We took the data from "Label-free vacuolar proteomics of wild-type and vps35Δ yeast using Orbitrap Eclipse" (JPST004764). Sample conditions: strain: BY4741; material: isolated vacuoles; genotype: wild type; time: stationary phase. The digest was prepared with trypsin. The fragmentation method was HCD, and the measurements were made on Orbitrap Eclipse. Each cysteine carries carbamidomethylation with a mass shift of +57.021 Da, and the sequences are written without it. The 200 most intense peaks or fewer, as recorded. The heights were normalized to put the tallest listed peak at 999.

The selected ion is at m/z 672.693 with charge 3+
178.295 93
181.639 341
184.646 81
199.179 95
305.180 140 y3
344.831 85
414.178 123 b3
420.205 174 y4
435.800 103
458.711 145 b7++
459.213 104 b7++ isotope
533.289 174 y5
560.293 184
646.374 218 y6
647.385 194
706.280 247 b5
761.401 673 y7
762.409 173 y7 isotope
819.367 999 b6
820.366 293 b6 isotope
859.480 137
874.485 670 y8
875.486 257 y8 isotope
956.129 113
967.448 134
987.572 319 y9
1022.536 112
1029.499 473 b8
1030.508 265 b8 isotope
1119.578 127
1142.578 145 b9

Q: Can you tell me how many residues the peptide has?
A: Its length is 17 residues.

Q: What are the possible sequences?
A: FHEEYLPLIIDIIDSAK, 99%

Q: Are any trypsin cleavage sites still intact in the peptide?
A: Zero missed sites.

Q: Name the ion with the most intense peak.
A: For m/z 819.367, the assignment is b6: the first 6 residues (FHEEYL), charge 1+.

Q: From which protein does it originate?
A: Importin subunit beta-4 (KAP123, P40069), residues 435 to 451.

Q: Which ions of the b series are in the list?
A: b3, b5, b6, b7, b8 and b9.